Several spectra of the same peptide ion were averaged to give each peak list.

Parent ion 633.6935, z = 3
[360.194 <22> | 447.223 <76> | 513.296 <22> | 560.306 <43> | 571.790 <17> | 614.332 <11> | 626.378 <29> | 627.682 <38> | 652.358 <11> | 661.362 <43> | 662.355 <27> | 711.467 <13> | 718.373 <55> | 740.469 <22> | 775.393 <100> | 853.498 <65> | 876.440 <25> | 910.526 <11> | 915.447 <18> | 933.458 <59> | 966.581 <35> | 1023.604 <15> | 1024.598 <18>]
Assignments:
y4: 360.19
y5: 447.22
b5: 513.30
y6: 560.31
y14-H2O++: 571.79
b6: 626.38
precursor-H2O+++: 627.68
y8: 718.37
y9: 775.39
b9: 853.50
y10: 876.44
y11-H2O: 915.45
y11: 933.46
b10: 966.58
b11: 1023.60
b11 13C: 1024.60
Suggested sequence: GKVDILIGGIGTGGTISGAGR [0.99]
Chemical formula: C81H143N25O27
Calculated monoisotopic mass: 1898.0585 Da
Intensity explained: 82%
Backbone bonds with an ion: 10 of 20

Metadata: The sample was prepared from Zea mays. Fragmentation method: CID.